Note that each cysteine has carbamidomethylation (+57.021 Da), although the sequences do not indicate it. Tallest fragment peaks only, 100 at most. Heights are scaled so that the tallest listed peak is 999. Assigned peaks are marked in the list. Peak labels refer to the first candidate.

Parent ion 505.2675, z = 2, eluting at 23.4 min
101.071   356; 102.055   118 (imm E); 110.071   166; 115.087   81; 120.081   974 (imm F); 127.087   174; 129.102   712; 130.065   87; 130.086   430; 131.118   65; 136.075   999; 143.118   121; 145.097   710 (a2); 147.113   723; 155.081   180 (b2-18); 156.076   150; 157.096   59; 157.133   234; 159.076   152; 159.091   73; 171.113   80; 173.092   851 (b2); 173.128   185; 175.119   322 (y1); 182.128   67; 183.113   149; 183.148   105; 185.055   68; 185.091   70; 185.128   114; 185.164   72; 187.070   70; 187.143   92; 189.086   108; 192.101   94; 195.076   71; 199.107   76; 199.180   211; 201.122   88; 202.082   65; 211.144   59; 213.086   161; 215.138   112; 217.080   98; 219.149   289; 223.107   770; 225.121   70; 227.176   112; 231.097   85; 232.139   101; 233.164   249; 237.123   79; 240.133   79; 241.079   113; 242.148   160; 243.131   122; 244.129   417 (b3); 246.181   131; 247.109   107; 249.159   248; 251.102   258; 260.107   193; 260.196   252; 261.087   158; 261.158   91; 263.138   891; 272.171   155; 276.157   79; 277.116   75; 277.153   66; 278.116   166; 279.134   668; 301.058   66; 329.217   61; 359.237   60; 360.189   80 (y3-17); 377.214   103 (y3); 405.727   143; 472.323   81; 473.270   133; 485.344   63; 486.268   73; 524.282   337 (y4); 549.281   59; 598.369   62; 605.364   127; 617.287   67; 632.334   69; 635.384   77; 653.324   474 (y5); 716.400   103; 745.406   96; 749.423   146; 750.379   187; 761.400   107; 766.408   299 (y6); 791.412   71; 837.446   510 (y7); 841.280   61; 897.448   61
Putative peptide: TAALEFTTR (secure)
Modified residues: none | Mass error: -3.5 ppm | Share of listed intensity explained: 27% | Backbone bonds with an ion: 6 of 8 | Order not shown by the fragments: T1-A2

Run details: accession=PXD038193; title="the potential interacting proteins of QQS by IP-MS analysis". The biological material was derived from Arabidopsis thaliana. The sample: material: anthers; time: flower stage 12-15; genotype: QQS overexpression (35S:QQS-GFP); extract: anti-GFP immunoprecipitation. The protease used was trypsin. Acquisition details: instrument LTQ, fragmentation HCD.